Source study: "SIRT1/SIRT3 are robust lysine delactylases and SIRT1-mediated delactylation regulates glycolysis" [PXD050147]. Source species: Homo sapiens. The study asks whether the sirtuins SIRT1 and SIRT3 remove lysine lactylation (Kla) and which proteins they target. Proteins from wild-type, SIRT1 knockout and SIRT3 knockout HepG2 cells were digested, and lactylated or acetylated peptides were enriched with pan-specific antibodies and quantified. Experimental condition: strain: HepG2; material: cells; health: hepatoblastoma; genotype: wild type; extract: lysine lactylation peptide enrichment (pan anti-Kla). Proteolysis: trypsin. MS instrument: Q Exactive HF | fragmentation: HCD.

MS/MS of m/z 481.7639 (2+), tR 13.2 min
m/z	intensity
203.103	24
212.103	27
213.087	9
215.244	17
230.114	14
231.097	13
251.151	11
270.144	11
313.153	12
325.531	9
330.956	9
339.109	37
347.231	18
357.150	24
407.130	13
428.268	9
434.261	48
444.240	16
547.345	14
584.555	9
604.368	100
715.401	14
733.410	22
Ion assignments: 347.23 -> y2 +K(+72.02)K, 434.26 -> y3 +S, 547.35 -> y4 +L, 604.37 -> y5 +G, 733.41 -> y6 +E, 230.11 -> b3 +GAT, 715.40 -> y6-H2O, 212.10 -> b3-H2O, 203.10 -> TE-CO internal, 213.09 -> TE-H2O internal, 231.10 -> TE internal
Candidates:
1) GATEGLSK(+72.02)K	leaning, 75%
2) GATEGLSKK(+72.02)	doubtful, 15%
Too few site-determining ions to place the modification firmly.
Protein match: Cleavage and polyadenylation specificity factor subunit 1 (CPSF1, Q10570)
Location: 1318-1326
Organism: Homo sapiens
Measured neutral mass: 961.513 Da